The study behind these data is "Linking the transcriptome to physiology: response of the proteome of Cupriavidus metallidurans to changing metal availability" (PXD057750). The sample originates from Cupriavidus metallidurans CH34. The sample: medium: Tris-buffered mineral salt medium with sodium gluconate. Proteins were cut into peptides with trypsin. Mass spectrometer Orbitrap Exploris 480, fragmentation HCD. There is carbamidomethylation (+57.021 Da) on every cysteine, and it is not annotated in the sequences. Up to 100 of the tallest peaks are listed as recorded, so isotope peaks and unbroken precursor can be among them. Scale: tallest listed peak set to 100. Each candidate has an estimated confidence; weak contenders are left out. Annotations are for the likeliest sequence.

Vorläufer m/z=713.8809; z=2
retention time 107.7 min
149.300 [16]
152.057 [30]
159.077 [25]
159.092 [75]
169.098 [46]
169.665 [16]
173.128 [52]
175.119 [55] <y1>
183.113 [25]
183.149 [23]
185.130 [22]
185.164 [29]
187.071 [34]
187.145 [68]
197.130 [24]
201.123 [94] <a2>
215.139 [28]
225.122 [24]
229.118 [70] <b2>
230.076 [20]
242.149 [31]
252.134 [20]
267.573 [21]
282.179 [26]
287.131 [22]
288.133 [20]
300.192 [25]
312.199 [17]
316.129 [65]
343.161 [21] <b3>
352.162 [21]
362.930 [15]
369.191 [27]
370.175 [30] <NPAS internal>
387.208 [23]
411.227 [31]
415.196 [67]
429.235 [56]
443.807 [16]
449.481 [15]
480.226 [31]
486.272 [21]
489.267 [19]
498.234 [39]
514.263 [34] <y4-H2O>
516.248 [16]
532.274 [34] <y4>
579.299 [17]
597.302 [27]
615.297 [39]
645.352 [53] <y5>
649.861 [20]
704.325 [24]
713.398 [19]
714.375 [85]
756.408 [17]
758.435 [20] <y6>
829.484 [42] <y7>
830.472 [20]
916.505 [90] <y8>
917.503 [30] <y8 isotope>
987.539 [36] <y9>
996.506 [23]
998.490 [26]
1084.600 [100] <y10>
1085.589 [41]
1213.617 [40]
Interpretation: LDNPASAILEIDR (high, 99%)
PTMs: none; Formula: C61H103N17O22; Calculated mass: 1425.7464 Da; Explained intensity: 31%; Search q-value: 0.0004; Protein's organism: Cupriavidus metallidurans; Precursor neutral mass: 1425.747 Da; Termini: one end was not made by the enzyme; Residues the ladder does not order: L1-D2, E10-D12